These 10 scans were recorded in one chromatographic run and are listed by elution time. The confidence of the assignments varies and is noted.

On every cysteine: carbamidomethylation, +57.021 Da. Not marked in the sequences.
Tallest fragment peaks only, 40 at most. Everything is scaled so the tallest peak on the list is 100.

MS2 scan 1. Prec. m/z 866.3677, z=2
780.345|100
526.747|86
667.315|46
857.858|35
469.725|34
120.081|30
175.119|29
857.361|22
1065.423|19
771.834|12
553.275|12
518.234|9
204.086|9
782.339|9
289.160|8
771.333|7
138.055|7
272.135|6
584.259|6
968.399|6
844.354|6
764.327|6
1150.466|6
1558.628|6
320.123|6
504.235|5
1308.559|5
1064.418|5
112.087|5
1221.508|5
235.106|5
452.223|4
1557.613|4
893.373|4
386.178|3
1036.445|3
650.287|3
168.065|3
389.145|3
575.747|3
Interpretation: GDFSSANN[+0.9840]RDNTYNR
Probability: 80%
Not ruled out: GDFSSAN[+0.9840]NRDNTYNR [15%]
The site of the modification is ambiguous.
Neutral mass: 1730.721 Da
Matched peaks for the first candidate: 780.345 (y13(2+)), 667.315 (y5), 857.858 (precursor-NH3(2+)), 469.725 (y7(2+)), 120.081 (Imm-F), 175.119 (y1), 857.361 (precursor-H2O(2+)), 1065.423 (b10), 771.834 (y13-NH3(2+)), 553.275 (y4), 518.234 (y8-H2O(2+)), 782.339 (y6), 289.160 (y2), 771.333 (y13-H2O(2+)), 272.135 (y2-NH3), 584.259 (y9(2+)), 764.327 (y6-H2O), 1558.628 (b14 iso1), 320.123 (b3), 1308.559 (y11-NH3), 112.087 (Imm-R-NH3), 1221.508 (y10-NH3), 235.106 (int. FS), 452.223 (y3), 1557.613 (b14), 386.178 (int. NN[+0.9840]R), 1036.445 (y8-NH3), 650.287 (y5-NH3), 389.145 (b4-H2O), 575.747 (y9-NH3(2+))

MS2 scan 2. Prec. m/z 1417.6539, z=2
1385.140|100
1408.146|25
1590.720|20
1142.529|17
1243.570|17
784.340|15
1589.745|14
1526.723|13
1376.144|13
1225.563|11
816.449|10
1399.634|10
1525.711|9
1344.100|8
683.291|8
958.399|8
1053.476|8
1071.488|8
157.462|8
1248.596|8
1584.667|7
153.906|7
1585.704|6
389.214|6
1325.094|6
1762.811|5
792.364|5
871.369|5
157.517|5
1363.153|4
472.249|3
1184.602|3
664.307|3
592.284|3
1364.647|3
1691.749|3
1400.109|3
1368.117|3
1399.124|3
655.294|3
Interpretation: AINSCHTSSLATPEDKEQAQQM[+15.9949]NQK at M+2
Probability: 80%
Not ruled out: AINSCHTSSLATPEDKEQ[+0.9840]AQQM[+15.9949]NQK at M+1 [10%]
Either deamidation, or the instrument picked a heavier isotope.
Neutral mass: 2833.293 Da (M+2 peak)
Matched peaks for the first candidate: 1142.529 (b11), 1243.570 (b12), 784.340 (b7), 1526.723 (y13-CH4SO iso1), 1225.563 (b12-H2O), 1525.711 (y13-CH4SO), 683.291 (b6), 958.399 (b9), 1053.476 (b10-H2O), 1071.488 (b10), 1248.596 (y10), 389.214 (y3), 792.364 (y6), 871.369 (b8), 472.249 (y4-CH4SO), 1184.602 (y10-CH4SO), 664.307 (y5), 655.294 (a6)

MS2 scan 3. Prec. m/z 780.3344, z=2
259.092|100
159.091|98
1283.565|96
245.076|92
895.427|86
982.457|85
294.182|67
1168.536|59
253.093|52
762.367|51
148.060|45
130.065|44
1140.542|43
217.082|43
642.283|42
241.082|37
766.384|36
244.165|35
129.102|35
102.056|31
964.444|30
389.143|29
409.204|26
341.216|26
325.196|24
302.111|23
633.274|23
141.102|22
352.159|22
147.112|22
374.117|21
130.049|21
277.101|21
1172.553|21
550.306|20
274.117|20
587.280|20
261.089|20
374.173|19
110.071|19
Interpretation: APRPQSEESWDEE
Probability: 99%
PTMs: none; Neutral mass: 1558.654 Da; Specificity: one end was not made by the enzyme; Order taken from the database: A1-R3, P4-Q5, S6-E7
Matched peaks: 259.092 (y2-H2O), 159.091 (Imm-W), 1283.565 (b11), 245.076 (int. DE), 895.427 (b8), 982.457 (b9), 1168.536 (b10), 148.060 (y1), 1140.542 (a10), 217.082 (int. SE), 642.283 (b11(2+)), 766.384 (b7), 102.056 (Imm-E), 964.444 (b9-H2O), 389.143 (int. SWD), 325.196 (b3), 302.111 (int. WD), 633.274 (b11-H2O(2+)), 141.102 (a2), 374.117 (y3-H2O), 130.049 (y1-H2O), 277.101 (y2), 550.306 (b5), 274.117 (int. SW)

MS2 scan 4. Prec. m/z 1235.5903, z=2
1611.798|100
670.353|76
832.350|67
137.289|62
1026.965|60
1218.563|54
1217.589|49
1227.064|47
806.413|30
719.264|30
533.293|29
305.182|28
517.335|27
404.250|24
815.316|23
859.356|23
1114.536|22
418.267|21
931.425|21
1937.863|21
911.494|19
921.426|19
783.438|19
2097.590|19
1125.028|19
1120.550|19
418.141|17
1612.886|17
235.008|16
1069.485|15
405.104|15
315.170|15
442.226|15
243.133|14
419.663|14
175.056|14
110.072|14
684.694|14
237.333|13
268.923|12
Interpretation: LEAQCQEPCKDTVQIHDITGK
Probability: 90%
PTMs: only the fixed ones; Neutral mass: 2469.166 Da; Specificity: one end was not made by the enzyme; Order taken from the database: L1-E2, A3-Q4, C5-E7, P8-V13, T19-K21
Matched peaks: 1611.798 (y14), 670.353 (y6), 1026.965 (b17(2+)), 1227.064 (precursor-NH3(2+)), 806.413 (y14(2+)), 533.293 (y5), 305.182 (y3), 859.356 (b7), 1114.536 (y19(2+)), 418.267 (y4), 1937.863 (b16), 911.494 (y8), 783.438 (y7), 1125.028 (b19-H2O(2+)), 418.141 (int. CQE), 442.226 (b4), 243.133 (b2), 110.072 (Imm-H)

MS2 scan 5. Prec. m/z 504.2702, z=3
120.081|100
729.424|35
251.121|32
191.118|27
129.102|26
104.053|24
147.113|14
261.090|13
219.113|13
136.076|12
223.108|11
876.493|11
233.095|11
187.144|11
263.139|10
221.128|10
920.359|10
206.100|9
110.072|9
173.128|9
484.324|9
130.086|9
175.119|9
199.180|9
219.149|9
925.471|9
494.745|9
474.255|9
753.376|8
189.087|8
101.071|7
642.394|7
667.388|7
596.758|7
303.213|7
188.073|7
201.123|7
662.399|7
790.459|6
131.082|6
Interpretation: MELIVSQVHPETK
Probability: 80%
Not ruled out: none of these [20%]
Neutral mass: 1509.789 Da
Matched peaks: 129.102 (y1-H2O), 104.053 (Imm-M), 147.113 (y1), 261.090 (b2), 233.095 (a2), 110.072 (Imm-H), 130.086 (y1-NH3), 925.471 (y8), 474.255 (y4), 101.071 (Imm-Q)

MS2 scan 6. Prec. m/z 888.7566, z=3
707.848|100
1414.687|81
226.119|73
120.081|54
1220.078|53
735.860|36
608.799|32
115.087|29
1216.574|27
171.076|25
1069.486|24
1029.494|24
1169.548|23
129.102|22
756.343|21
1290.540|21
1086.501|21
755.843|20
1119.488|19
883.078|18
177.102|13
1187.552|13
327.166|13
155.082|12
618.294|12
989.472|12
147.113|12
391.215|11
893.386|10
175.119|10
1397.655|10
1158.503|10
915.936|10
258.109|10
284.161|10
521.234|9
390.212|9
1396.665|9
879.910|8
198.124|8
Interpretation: PQTSLCFSESIPTPSNREETQQK
Probability: 90%
PTMs: only the fixed ones; Neutral mass: 2663.248 Da; Specificity: one end was not made by the enzyme; Order taken from the database: P1-Q2, S4-L5, S8-I11, P12-T13, P14-Q22
Matched peaks: 707.848 (y12(2+)), 1414.687 (y12), 226.119 (b2), 120.081 (Imm-F), 1220.078 (y21(2+)), 608.799 (y10(2+)), 1216.574 (y10), 1069.486 (y18(2+)), 1169.548 (y20(2+)), 129.102 (y1-H2O), 1119.488 (b10-H2O), 883.078 (precursor-NH3(3+)), 327.166 (b3), 989.472 (y17(2+)), 147.113 (y1), 1397.655 (y12-NH3), 915.936 (y16(2+)), 1396.665 (y12-H2O), 198.124 (a2)

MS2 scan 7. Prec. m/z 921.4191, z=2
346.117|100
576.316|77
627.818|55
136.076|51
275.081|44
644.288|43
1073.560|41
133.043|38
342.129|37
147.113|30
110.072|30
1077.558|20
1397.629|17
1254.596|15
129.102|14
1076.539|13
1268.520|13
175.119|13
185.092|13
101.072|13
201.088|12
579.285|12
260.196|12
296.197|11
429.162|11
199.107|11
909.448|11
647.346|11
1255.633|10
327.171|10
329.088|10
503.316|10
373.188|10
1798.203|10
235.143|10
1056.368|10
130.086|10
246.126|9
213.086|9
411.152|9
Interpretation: CNAVGQMATDFAPGFQK
Probability: 90%
PTMs: only the fixed ones; Neutral mass: 1840.824 Da; Specificity: one end was not made by the enzyme; Order taken from the database: C1-N2, V4-T9, D10-F11, P13-Q16
Matched peaks: 346.117 (b3), 576.316 (y5), 275.081 (b2), 133.043 (a1), 147.113 (y1), 129.102 (y1-H2O), 101.072 (Imm-Q), 909.448 (y8), 647.346 (y6), 329.088 (b3-NH3), 373.188 (int. FAPG), 130.086 (y1-NH3)

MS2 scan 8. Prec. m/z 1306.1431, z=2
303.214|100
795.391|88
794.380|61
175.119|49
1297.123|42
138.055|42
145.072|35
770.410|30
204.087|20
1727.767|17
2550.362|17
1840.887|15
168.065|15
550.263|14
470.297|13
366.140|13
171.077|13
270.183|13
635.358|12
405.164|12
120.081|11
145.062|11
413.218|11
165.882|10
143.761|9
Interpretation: AVVLSHYIHN[+0.9840]LSSEMFSEFDKR at M+1
Probability: 80%
Not ruled out: AVVLSHYIHNLSSEMFSEFDKR at M+2 [10%]
Either deamidation, or the instrument picked a heavier isotope.
Neutral mass: 2610.272 Da (M+1 peak)
Matched peaks for the first candidate: 303.214 (y2), 175.119 (y1), 1297.123 (precursor-NH3(2+)), 770.410 (b7), 1727.767 (y14), 470.297 (b5), 270.183 (b3), 120.081 (Imm-F)

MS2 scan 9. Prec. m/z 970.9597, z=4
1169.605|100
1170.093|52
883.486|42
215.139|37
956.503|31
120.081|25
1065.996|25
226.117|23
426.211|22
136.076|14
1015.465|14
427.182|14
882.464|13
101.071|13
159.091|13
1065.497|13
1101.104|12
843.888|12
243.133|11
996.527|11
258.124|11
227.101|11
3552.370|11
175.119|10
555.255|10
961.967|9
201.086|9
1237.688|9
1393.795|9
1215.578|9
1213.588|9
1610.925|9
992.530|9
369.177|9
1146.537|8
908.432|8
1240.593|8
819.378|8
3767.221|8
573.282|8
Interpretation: EIGEATEHLTQLEADLTDVQ[+0.9840]DENFNANHALSGLER
Probability: 35%
Not ruled out: EIGEATEHLTQLEADLTDVQDEN[+0.9840]FNANHALSGLER [30%]; EIGEATEHLTQLEADLTDVQDENFN[+0.9840]ANHALSGLER [20%]; none of these [15%]
The site of the modification is ambiguous.
Neutral mass: 3879.810 Da
Matched peaks for the first candidate: 215.139 (a2), 120.081 (Imm-F), 1065.996 (y19(2+)), 1015.465 (y18(2+)), 882.464 (y8), 101.071 (Imm-Q), 843.888 (y15(2+)), 243.133 (b2), 996.527 (y9), 175.119 (y1), 1215.578 (y22(2+)), 1213.588 (y33(3+)), 1146.537 (b21-H2O(2+)), 908.432 (y16(2+)), 819.378 (b15(2+))

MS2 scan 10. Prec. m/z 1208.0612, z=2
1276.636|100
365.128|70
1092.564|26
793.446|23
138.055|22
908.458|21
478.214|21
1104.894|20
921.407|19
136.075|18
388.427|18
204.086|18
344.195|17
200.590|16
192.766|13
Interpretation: CGFLLWCMAPSPSN[+0.9840]GAELLYK
Probability: 85%
Not ruled out: none of these [15%]
PTMs: deamidation on N14; Neutral mass: 2414.108 Da; Order taken from the database: C1-F3, L5-A9, P10-S11, P12-S13, G15-K21
Matched peaks: 1276.636 (y12), 365.128 (b3), 1092.564 (y10), 793.446 (y7), 908.458 (y8), 478.214 (b4), 136.075 (Imm-Y)

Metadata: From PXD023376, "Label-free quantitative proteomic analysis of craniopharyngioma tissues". Material from Homo sapiens was analysed. Sample conditions: material: tumor tissue; clinical group: adamantinomatous craniopharyngioma. The protease used was trypsin. Mass spectrometer: Q Exactive Plus. Fragmentation method: HCD.